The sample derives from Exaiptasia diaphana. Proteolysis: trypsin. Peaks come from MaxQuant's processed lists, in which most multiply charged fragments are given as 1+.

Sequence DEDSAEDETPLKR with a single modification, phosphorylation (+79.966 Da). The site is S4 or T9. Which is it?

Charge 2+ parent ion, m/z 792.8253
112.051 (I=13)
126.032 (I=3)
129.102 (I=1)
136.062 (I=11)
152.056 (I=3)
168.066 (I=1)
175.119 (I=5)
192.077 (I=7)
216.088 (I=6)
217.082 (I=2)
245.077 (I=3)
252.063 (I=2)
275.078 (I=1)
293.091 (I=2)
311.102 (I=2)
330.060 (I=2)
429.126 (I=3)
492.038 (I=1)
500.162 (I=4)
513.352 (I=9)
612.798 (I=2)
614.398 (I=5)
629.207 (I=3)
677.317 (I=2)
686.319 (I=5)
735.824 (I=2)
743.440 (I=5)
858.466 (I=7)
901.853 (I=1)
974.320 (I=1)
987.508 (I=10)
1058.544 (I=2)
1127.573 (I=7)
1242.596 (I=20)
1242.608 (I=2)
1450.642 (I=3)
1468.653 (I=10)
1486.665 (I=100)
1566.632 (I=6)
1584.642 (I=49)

The peptide is DEDS(+79.97)AEDETPLKR; the site is S4. The site that agrees with y5 at 614.398, y7 at 858.466 and y8 at 987.508 is S4 and not T9.

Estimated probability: 99%
Labelled peaks: 175.119 (y1), 217.082 (a2), 245.077 (b2), 429.126 (b4-H3PO4), 500.162 (b5-H3PO4), 513.352 (y4), 614.398 (y5), 629.207 (b6-H3PO4), 686.319 (y12-H3PO4²⁺), 743.440 (y6), 858.466 (y7), 974.320 (b9-H3PO4), 987.508 (y8), 1058.544 (y9), 1127.573 (y10-H3PO4), 1242.596 (y11-H3PO4), 1584.642 (precursor)